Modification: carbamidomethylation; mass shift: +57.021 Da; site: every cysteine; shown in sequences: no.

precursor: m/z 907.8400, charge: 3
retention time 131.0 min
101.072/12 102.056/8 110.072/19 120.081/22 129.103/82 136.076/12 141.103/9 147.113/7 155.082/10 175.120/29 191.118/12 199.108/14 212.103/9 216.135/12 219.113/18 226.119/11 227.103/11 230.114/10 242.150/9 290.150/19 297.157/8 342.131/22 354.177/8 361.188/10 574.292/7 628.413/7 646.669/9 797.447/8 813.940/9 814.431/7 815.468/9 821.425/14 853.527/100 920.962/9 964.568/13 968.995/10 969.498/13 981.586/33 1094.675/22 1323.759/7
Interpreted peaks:
  175.120 y1
  628.413 y5
  853.527 y7
  981.586 y8
  1094.675 y9
  1323.759 y11
  216.135 b2
  574.292 b6
  815.468 b8
  813.940 b15 2+
  964.568 y8-NH3
  199.108 b2-NH3
  797.447 b8-H2O
  212.103 TQ-H2O internal
  226.119 QP internal
  227.103 PE internal
  230.114 TQ internal
  242.150 QI internal
  342.131 PED internal
  354.177 QPQ internal
  101.072 immonium Q
  102.056 immonium E
Interpretation: SKGTAEKLKPEDITQIQPQQLVLR at M+1 (45%); else SKGTAEKLKPEDITQ(deam)IQPQQLVLR (40%)
Source protein: Integrin beta-1 (ITGB1, P05556) | Position in protein: 99-122 | Neutral mass: 2720.498 Da (M+1 peak)

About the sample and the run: organism=Homo sapiens. Digest: trypsin. Peptides were fragmented with HCD.